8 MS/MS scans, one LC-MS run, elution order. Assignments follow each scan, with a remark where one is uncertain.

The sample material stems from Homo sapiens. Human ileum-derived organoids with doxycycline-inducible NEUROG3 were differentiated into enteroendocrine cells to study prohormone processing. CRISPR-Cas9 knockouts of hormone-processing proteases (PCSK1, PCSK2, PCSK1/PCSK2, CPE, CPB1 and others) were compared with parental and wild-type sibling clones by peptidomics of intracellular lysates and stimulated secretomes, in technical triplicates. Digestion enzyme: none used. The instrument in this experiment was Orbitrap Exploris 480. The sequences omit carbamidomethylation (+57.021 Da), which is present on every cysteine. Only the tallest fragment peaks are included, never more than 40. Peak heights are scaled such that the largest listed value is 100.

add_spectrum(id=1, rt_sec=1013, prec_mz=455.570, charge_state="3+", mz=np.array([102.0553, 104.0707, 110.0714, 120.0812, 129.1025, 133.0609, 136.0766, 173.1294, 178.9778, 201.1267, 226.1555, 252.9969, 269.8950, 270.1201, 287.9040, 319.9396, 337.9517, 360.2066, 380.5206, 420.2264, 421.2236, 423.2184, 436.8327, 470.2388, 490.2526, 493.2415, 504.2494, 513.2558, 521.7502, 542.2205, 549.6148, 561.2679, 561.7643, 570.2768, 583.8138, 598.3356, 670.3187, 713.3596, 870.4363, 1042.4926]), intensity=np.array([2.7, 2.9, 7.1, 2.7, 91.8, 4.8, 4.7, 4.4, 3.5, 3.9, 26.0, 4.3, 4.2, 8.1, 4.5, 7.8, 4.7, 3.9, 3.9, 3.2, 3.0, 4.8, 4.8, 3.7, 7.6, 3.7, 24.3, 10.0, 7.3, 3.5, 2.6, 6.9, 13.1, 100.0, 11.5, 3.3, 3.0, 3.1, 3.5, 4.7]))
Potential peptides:
1. PKPGGSQDKSLHN	99%
Mods: none; Calculated monoisotopic mass: 1363.6844 Da; Backbone bonds with an ion: 9 of 12; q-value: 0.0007
Peaks accounted for:
y1 133.0609
y2 270.1201
y4 470.2388
y5 598.3356
y6 713.3596
y9++ 493.2415
y10 1042.4926
y10++ 521.7502
y11++ 570.2768
y11+++ 380.5206
y12+++ 423.2184
b2 226.1555
y11-H2O++ 561.2679
y11-NH3++ 561.7643
b5-NH3 420.2264
int(PGGSQD) 542.2205
imm(H) 110.0714

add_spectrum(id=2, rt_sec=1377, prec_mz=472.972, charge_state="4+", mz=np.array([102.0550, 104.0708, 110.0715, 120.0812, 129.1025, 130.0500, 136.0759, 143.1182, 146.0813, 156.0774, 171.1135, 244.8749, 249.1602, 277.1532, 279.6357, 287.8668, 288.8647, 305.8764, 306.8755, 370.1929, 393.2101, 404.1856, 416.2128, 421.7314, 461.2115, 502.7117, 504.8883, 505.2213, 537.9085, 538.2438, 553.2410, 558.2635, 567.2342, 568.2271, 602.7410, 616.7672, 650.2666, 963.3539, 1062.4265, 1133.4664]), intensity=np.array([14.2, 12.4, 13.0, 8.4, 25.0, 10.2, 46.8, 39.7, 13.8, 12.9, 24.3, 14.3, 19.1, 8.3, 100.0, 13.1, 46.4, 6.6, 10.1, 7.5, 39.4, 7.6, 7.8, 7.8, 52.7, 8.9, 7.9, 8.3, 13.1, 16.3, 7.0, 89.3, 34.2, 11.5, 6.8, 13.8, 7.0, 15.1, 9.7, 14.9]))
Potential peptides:
1. TGQDRVVALVDM(+15.99)DCFF	60%
Peaks accounted for:
y8 1062.4265
y9 1133.4664
b5 558.2635
b5++ 279.6357
b7-NH3++ 370.1929
imm(F) 120.0812

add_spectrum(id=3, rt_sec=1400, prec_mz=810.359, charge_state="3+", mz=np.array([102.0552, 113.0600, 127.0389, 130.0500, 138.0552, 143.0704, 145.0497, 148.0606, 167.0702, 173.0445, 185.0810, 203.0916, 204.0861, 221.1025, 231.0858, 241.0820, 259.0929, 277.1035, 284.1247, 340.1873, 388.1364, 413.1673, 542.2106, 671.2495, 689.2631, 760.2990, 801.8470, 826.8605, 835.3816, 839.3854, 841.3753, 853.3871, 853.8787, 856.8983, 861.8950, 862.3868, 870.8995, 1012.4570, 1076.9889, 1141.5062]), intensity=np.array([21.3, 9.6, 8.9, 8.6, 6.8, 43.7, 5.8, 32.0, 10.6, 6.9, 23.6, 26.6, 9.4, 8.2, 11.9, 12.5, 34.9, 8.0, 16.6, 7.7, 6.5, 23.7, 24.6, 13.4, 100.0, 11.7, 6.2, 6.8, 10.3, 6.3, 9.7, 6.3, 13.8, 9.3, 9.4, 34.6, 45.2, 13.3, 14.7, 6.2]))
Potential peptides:
1. LPEPM(+15.99)QESKAEGNNQAPGEEEE	90%
Mods: oxidation on M5; Calculated monoisotopic mass: 2428.0336 Da; Backbone bonds with an ion: 7 of 21; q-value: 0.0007
Peaks accounted for:
y1 148.0606
y2 277.1035
y6 689.2631
y7 760.2990
b3 340.1873
b7 841.3753
b15++ 835.3816
b16++ 870.8995
b19++ 1012.4570
b20++ 1076.9889
b21++ 1141.5062
y1-H2O 130.0500
y2-H2O 259.0929
y3-H2O 388.1364
y6-H2O 671.2495
b15-NH3++ 826.8605
b16-H2O++ 861.8950
b16-NH3++ 862.3868
int(PGE) 284.1247
int(PGEE) 413.1673
int(PGEEE) 542.2106
imm(E) 102.0552

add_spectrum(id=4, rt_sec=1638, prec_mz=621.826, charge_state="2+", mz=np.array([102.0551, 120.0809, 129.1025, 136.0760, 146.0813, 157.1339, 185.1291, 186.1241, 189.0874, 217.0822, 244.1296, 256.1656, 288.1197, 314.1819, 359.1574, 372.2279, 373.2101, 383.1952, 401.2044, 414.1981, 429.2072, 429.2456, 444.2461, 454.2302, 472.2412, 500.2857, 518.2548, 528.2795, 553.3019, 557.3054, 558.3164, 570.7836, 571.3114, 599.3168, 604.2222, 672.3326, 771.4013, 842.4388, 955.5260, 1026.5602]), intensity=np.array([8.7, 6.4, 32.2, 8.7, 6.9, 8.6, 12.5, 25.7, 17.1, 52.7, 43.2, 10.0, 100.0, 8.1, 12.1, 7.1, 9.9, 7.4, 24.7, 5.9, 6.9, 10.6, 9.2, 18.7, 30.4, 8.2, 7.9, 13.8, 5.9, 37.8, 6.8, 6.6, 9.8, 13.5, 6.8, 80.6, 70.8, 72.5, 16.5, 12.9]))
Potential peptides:
1. SEALAVDGAGKPGA	99%
Mods: none; Calculated monoisotopic mass: 1241.6252 Da; Backbone bonds with an ion: 10 of 13; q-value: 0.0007
Peaks accounted for:
y3 244.1296
y4 372.2279
y5 429.2456
y6 500.2857
y7 557.3054
y8 672.3326
y9 771.4013
y10 842.4388
y11 955.5260
y12 1026.5602
b2 217.0822
b3 288.1197
b4 401.2044
b5 472.2412
b6 571.3114
b4-H2O 383.1952
b5-H2O 454.2302
b6-H2O 553.3019
a2 189.0874
a4 373.2101
a5 444.2461
int(AL-CO) 157.1339
int(AL) 185.1291
int(GK) 186.1241
int(ALA) 256.1656
int(GAGK) 314.1819
imm(E) 102.0551

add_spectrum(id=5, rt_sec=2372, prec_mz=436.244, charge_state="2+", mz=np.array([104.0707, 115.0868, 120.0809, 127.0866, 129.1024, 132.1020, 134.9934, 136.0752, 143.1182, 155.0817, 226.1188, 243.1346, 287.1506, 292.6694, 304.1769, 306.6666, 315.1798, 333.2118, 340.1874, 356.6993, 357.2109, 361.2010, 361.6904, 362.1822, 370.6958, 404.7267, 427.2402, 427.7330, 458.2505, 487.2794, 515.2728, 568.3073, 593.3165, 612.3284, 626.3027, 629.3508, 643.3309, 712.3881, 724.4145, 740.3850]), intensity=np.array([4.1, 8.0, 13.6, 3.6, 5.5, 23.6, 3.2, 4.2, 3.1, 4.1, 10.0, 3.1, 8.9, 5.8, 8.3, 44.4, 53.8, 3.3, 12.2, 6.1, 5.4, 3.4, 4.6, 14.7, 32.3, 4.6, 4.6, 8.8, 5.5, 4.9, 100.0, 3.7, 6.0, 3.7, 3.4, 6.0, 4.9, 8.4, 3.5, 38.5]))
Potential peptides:
1. FRGPGPQL	99%
Mods: none; Calculated monoisotopic mass: 870.4712 Da; Backbone bonds with an ion: 7 of 7; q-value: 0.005
Peaks accounted for:
y1 132.1020
y3 357.2109
y6 568.3073
y7 724.4145
b2 304.1769
b3 361.2010
b4 458.2505
b5 515.2728
b6 612.3284
b6++ 306.6666
b7 740.3850
b7++ 370.6958
y2-NH3 243.1346
y3-NH3 340.1874
b2-NH3 287.1506
b7-H2O++ 361.6904
b7-NH3++ 362.1822
a5 487.2794
a7 712.3881
p-H2O++ 427.2402
p-NH3++ 427.7330
int(GP-CO) 127.0866
int(GP) 155.0817
int(PQ) 226.1188
imm(F) 120.0809

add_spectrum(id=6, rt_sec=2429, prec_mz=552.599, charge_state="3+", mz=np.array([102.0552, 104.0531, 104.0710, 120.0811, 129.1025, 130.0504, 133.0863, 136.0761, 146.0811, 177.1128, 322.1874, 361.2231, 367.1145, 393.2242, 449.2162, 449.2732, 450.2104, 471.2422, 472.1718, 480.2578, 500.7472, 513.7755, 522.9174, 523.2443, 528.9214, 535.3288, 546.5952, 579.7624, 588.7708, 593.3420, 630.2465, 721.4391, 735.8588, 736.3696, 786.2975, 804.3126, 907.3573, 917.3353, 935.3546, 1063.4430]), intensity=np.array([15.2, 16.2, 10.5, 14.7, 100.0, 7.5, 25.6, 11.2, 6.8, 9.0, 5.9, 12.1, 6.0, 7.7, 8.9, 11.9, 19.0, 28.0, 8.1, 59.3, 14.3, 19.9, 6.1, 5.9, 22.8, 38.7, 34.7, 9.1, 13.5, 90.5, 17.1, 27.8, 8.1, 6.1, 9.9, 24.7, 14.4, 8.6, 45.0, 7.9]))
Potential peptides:
1. EDNRDSSMKLSFRA	90%
Mods: none; Calculated monoisotopic mass: 1654.7733 Da; Backbone bonds with an ion: 7 of 13; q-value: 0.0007
Peaks accounted for:
y3 393.2242
y4 480.2578
y5 593.3420
y6 721.4391
y6++ 361.2231
y9++ 513.7755
y12+++ 471.2422
b5 630.2465
b7 804.3126
b8 935.3546
b9 1063.4430
b10++ 588.7708
b7-H2O 786.2975
b8-H2O 917.3353
b10-H2O++ 579.7624
a1 102.0552
a8 907.3573
p-H2O+++ 546.5952
imm(M) 104.0531
imm(F) 120.0811

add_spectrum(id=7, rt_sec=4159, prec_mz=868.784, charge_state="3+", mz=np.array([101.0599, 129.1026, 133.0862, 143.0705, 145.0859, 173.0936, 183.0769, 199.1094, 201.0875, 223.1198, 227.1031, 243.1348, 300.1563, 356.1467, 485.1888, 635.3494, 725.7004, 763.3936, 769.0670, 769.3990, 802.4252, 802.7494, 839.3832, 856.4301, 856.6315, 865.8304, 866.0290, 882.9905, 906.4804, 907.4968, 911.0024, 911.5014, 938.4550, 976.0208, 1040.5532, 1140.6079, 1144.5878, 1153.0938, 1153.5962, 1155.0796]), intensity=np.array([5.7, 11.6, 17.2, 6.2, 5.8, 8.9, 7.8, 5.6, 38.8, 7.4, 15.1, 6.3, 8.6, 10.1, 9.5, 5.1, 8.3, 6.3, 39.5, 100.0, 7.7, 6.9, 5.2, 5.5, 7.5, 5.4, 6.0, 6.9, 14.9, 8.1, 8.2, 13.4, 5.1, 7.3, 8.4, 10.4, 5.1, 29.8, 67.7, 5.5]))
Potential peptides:
1. EAVPEEEGPTVVLNPHPSLGYKEI	60%
Peaks accounted for:
y10 1140.6079
y17++ 911.0024
y21++ 1153.0938
y21+++ 769.0670
b2 201.0875
b3 300.1563
y2-H2O 243.1348
y21-NH3++ 1144.5878
b2-H2O 183.0769
a2 173.0936
int(PEE) 356.1467
int(PEEE) 485.1888
y21+++ M+1 769.3990
y17++ M+1 911.5014
y21++ M+1 1153.5962

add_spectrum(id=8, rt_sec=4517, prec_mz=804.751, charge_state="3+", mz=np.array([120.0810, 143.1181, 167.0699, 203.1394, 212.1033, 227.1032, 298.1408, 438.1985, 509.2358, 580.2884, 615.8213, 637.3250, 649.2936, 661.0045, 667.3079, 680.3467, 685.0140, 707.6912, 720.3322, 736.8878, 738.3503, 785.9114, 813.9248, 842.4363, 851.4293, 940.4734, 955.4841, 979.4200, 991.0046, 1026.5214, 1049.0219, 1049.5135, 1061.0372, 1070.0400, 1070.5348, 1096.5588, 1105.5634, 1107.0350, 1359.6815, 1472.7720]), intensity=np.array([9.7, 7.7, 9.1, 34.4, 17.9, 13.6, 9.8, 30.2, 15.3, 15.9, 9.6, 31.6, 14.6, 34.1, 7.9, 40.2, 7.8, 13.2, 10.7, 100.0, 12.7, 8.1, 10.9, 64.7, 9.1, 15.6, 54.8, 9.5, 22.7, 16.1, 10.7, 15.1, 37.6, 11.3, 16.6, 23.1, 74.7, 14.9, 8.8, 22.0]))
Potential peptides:
1. KRQFVNEWAAEIPGGPEAASAIA	90%
Mods: none; Calculated monoisotopic mass: 2411.2234 Da; Backbone bonds with an ion: 10 of 22; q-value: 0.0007
Peaks accounted for:
y2 203.1394
y11 940.4734
b10++ 615.8213
b11 1359.6815
b11++ 680.3467
b12 1472.7720
b12++ 736.8878
b14++ 813.9248
b15++ 842.4363
b17++ 955.4841
b18++ 991.0046
b19++ 1026.5214
b20++ 1070.0400
b21++ 1105.5634
b20-H2O++ 1061.0372
b21-H2O++ 1096.5588
int(PGG) 212.1033
int(PE) 227.1032
int(PEA) 298.1408
int(PGGPE) 438.1985
int(PGGPEA) 509.2358
imm(F) 120.0810
b20++ M+1 1070.5348